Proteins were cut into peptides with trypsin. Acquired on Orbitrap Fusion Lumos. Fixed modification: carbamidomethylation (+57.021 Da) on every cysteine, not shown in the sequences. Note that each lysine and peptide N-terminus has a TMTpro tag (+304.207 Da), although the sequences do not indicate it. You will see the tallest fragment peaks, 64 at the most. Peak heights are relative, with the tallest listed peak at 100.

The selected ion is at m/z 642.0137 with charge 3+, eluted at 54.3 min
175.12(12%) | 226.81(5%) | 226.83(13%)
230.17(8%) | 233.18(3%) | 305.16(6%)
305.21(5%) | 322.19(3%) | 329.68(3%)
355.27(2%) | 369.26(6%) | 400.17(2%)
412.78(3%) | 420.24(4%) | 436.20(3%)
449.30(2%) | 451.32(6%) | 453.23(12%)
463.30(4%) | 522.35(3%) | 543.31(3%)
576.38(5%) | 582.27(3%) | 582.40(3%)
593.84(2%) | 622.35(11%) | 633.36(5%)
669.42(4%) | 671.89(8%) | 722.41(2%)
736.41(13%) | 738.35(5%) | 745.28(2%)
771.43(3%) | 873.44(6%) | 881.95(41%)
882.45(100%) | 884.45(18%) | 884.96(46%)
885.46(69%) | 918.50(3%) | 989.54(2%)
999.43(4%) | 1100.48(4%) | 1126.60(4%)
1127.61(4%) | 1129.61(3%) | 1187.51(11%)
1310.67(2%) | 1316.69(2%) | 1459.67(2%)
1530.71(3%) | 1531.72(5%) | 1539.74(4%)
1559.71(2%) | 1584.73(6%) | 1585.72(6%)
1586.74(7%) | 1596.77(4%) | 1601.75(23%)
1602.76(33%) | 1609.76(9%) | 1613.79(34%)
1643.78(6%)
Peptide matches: {"KSTCTGVEMFR": 0.99}
Molecular formula: C70[13C]14H140N18[15N]4O24S2
Calculated monoisotopic mass: 1923.0203 Da
Mass error: -0.6 ppm
Measured neutral mass: 1923.019 Da
Peptide ends: one end was not made by the enzyme
Residues the ladder does not order: none
Fragment annotation:
* 175.12 = y1
* 305.16 = y2-NH3
* 305.21 = intact tag
* 322.19 = y2
* 369.26 = b1 2+
* 412.78 = b2 2+
* 436.20 = y3-NH3
* 453.23 = y3
* 463.30 = b3 2+
* 543.31 = b4 2+
* 582.27 = y4
* 593.84 = b5 2+
* 622.35 = b6 2+
* 671.89 = b7 2+
* 736.41 = b8 2+
* 738.35 = y6
* 999.43 = y8
* 1100.48 = y9
* 1187.51 = y10